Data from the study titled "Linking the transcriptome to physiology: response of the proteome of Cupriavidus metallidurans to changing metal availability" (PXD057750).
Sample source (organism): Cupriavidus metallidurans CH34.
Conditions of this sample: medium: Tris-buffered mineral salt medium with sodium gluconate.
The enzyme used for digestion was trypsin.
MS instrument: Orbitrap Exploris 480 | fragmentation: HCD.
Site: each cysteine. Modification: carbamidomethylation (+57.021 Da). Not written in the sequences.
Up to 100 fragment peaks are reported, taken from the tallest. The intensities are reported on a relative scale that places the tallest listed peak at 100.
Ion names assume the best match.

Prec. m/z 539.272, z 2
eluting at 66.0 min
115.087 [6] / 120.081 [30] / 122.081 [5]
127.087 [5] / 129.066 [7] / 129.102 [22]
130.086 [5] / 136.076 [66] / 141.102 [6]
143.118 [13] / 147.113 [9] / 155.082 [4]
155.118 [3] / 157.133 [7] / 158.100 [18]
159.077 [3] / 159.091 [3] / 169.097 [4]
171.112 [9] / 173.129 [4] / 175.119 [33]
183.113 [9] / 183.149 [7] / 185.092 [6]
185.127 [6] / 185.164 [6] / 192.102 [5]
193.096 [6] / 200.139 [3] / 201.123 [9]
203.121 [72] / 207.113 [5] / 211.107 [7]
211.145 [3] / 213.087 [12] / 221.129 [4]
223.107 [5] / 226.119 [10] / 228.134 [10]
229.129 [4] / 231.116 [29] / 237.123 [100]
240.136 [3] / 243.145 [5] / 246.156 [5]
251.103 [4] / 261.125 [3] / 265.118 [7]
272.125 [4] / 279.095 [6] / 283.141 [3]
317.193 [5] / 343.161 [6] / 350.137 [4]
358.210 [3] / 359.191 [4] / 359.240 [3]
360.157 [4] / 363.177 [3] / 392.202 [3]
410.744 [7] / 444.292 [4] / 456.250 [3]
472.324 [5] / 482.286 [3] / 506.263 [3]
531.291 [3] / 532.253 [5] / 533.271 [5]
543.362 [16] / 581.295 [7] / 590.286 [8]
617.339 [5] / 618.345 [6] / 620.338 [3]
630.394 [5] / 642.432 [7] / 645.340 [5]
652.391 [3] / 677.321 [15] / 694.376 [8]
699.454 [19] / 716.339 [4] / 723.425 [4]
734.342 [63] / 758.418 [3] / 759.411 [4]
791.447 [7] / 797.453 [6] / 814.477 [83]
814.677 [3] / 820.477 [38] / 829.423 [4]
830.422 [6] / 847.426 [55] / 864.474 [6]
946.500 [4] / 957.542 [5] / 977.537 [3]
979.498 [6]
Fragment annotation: 175.119 = y1, 246.156 = y2, 317.193 = y3, 533.271 = y5, 590.286 = y6, 677.321 = y7, 734.342 = y8, 847.426 = y9, 946.500 = y10, 231.116 = b2, 229.129 = y2-NH3, 716.339 = y8-H2O, 829.423 = y9-H2O, 203.121 = a2, 272.125 = internal EAA
Matches:
1) MVIGSGSEAAR, probability 99%
Modified residues: none
Calculated mass: 1076.5284 Da
Matched intensity: 28%
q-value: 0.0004
From protein: Branched-chain amino acid ABC transporter, periplasmic component (Rmet_5877, Q1LAU0)
Taxon: Cupriavidus metallidurans
Neutral mass: 1076.529 Da
Specificity: one end was not made by the enzyme